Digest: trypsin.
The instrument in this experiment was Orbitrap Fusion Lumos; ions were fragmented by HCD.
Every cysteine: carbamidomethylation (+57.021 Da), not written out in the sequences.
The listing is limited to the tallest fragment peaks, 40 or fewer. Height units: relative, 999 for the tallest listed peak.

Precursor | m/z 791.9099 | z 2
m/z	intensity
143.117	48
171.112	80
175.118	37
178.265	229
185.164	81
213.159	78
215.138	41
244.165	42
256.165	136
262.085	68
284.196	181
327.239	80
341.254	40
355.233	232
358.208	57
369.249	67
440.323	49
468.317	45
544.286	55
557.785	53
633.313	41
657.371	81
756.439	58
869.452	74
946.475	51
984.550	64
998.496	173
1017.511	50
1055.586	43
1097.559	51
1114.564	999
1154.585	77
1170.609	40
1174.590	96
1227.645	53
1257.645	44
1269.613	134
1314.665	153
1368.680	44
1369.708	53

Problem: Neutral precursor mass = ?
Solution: Using (m/z − 1.00728) × 2, the mass is 1581.805 Da.

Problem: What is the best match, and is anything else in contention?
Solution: LTVDGVETYMVVTR - 99%

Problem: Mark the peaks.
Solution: y(1) 175.118, y(7) 869.452, y(8) 998.496, y(9) 1097.559, y(10) 1154.585, y(11) 1269.613, y(12) 1368.680, b(2) 215.138, y(3)-NH3 358.208
Probable second peptide in the scan: VAVGSDADLVIWNPK/2 at m/z 792.42, with b(2) 171.112, y(2) 244.165, y(4) 544.286, y(5) 657.371, y(6) 756.439, y(8) 984.550, y(9) 1055.586, y(10) 1170.609, y(11) 1257.645, y(12) 1314.665